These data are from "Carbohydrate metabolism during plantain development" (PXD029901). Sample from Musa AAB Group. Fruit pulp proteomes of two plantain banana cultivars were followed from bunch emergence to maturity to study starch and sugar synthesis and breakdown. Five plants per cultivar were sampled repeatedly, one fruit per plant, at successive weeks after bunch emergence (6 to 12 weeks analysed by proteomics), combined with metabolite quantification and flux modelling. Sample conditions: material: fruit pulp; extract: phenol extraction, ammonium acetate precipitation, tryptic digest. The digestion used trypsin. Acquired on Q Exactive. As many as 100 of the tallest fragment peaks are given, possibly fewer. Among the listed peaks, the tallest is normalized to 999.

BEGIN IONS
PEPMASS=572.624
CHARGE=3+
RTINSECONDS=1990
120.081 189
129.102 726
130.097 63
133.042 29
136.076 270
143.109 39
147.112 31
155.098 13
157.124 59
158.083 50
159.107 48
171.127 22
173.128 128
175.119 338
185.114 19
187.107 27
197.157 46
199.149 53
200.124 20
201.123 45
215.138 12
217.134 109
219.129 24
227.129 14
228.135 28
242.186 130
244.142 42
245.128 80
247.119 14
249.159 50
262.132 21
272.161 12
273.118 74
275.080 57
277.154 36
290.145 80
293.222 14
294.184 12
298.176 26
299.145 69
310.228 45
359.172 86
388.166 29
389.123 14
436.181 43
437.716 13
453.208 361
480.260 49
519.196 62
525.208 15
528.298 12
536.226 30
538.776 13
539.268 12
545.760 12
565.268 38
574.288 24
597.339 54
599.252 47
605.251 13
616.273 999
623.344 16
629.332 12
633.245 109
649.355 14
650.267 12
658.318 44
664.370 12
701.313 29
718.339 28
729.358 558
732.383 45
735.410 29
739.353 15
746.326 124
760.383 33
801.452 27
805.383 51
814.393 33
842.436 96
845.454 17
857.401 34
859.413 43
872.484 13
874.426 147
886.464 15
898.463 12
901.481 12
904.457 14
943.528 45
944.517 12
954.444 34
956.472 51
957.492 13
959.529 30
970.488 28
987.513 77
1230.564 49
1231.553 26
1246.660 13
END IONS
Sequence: LKPFNC[+57.0215]NLLYYDR, 99%
Elemental formula: C79H118N20O21S; Calculated monoisotopic mass: 1714.8501 Da; Matched intensity: 62%; Cleavages seen: 9 of 12; From protein: Formate dehydrogenase, mitochondrial (GSMUA_204030.1, A0A804I759); Stretches of unproven order: L1-K2, P3-F4, N5-C6
Fragment annotation: 120.081 (imm F), 133.042 (imm C(cam)), 136.076 (imm Y), 175.119 (y1), 217.134 (internal-PF-CO), 228.135 (internal-NL), 242.186 (b2), 245.128 (internal-PF), 249.159 (internal-LY-CO), 273.118 (y2-NH3), 275.080 (internal-NC[+57.0215]), 277.154 (internal-LY), 290.145 (y2), 359.172 (internal-PFN), 388.166 (internal-C[+57.0215]NL), 389.123 (internal-NC[+57.0215]N), 436.181 (y3-NH3), 437.716 (b7++), 453.208 (y3), 599.252 (y4-NH3), 616.273 (y4), 633.245 (internal-PFNC[+57.0215]N), 729.358 (y5), 732.383 (a6), 746.326 (internal-PFNC[+57.0215]NL), 760.383 (b6), 842.436 (y6), 857.401 (b7-NH3), 874.426 (b7), 956.472 (y7), 970.488 (b8-NH3), 987.513 (b8), 1230.564 (y9)